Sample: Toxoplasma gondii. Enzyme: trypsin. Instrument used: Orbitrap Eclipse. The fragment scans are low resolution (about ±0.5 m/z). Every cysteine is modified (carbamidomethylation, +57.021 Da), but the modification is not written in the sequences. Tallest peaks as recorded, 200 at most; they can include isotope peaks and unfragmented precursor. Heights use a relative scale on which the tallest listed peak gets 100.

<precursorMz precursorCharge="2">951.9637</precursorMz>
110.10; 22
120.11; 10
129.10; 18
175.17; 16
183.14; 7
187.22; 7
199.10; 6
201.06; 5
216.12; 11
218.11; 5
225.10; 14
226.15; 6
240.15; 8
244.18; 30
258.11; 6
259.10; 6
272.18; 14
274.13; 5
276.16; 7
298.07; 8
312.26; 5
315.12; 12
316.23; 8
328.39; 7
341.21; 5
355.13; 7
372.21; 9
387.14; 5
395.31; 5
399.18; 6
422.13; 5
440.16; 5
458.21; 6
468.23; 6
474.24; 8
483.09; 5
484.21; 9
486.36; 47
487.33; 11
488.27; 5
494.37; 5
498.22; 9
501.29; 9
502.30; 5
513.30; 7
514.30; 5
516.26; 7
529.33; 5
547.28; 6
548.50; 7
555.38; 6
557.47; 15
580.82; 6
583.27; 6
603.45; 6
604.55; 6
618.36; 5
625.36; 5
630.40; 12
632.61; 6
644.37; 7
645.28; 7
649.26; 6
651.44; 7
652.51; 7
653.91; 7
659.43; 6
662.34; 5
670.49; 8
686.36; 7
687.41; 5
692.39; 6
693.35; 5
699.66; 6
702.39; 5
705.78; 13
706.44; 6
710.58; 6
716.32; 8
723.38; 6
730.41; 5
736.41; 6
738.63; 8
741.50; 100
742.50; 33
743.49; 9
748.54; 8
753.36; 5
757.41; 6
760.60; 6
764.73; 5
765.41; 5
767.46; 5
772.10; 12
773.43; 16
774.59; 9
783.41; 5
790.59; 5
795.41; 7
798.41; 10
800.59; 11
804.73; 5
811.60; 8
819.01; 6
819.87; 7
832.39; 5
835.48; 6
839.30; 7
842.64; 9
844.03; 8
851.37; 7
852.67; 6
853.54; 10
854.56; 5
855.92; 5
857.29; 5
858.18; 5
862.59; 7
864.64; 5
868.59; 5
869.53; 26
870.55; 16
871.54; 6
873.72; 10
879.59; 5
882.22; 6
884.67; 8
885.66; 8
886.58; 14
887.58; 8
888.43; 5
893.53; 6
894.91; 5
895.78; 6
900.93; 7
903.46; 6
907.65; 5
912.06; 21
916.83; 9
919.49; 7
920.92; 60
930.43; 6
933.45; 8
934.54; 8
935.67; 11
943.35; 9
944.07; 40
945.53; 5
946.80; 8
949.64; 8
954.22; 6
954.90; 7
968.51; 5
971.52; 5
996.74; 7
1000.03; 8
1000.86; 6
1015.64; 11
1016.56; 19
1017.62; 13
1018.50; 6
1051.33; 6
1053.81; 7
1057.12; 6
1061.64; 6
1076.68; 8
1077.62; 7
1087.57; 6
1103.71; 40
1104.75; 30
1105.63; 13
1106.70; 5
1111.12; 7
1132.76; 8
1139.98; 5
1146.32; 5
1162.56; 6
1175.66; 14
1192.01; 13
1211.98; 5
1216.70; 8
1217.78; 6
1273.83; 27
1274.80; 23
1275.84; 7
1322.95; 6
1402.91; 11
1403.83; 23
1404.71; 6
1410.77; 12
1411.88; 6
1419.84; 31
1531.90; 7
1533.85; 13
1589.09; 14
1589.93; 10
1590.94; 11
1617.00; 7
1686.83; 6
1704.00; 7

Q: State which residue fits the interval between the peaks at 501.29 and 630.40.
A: Subtraction gives 129.11, which matches the residue mass of glutamate (E) (129.04).

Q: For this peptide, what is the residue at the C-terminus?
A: Arginine [R].

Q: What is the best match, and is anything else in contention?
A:
#1 NEAGEEGLSFQPSAPLTR 99%

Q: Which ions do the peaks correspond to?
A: 741.50 = y7, 486.36 = y4, 1103.71 = y10, 742.50 = y7 M+1, 1104.75 = y10 M+1, 244.18 = b2, 1273.83 = y12, 869.53 = y8, 1274.80 = y12 M+1, 1016.56 = y9 or b10-H2O, 870.55 = y8 M+1, 175.17 = y1, 557.47 = y5, 630.40 = b6, 315.12 = b3, 487.33 = y4 M+1, 1402.91 = y13, 216.12 = a2, 120.11 = F immonium, 372.21 = b4, 943.35 = parent-H2O^2, 484.21 = b5-NH3, 501.29 = b5, 1216.70 = y11, 644.37 = y6, 355.13 = b4-NH3, 276.16 = y2, 1531.90 = y14, 1162.56 = b11, 1217.78 = y11 M+1, 659.43 = a7, 783.41 = b8-NH3

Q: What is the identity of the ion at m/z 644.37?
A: m/z 644.37: y6, the last 6 residues (SAPLTR), charge 1+.

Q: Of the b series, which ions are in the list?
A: b2, b3, b4, b5, b6 and b11.

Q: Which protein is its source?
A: Nop14-like family protein (TGME49_313130, A0A125YJC1), residues 549 to 566.

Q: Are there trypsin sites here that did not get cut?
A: No, none.